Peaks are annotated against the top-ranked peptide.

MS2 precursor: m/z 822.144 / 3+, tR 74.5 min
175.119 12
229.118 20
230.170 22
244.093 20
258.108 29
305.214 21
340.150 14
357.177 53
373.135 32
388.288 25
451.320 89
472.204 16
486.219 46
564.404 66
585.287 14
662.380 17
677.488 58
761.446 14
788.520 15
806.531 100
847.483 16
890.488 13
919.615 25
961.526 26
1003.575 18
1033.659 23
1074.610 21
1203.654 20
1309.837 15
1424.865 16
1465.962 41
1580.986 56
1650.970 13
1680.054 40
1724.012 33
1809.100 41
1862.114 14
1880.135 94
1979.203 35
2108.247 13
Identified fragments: 451.320 y1+ | 564.404 y2+ | 677.488 y3+ | 806.531 y4+ | 919.615 y5+ | 1033.659 y6+ | 1465.962 y7+ | 1580.986 y8+ | 1680.054 y9+ | 1809.100 y10+ | 1880.135 y11+ | 1979.203 y12+ | 2108.247 y13+ | 229.118 b2+ | 357.177 b3+ | 486.219 b4+ | 585.287 b5+ | 788.520 y4-H2O+ | 1862.114 y11-H2O+ | 340.150 b3-NH3+ | 244.093 internal-DQ | 258.108 internal-QE | 373.135 internal-DQE | 472.204 internal-DQEV | 662.380 internal-DK[TMTpro]N | 761.446 internal-VDK[TMTpro]N | 305.214 cleaved tag
Sequences that fit:
1) LDQEVAEVDK[TMTpro]NIELLK[TMTpro], 99%
PTMs: a TMTpro tag on K10 and a TMTpro tag on K16; Protein match: Tumor susceptibility gene 101 protein (Tsg101, Q6IRE4); Position in protein: 278-293; Species: Rattus norvegicus; Neutral mass: 2463.410 Da; Stretches of unproven order: L1-D2

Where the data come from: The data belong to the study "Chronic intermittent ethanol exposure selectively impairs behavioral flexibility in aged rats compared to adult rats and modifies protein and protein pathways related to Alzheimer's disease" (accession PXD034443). Source organism: Rattus norvegicus. Experimental condition: material: hippocampus; time: young adult (8 weeks old at start); tmt mix: ethanol gavage and water gavage rats; fraction: 17. Enzyme used for proteolysis: trypsin. Spectra from Q Exactive HF.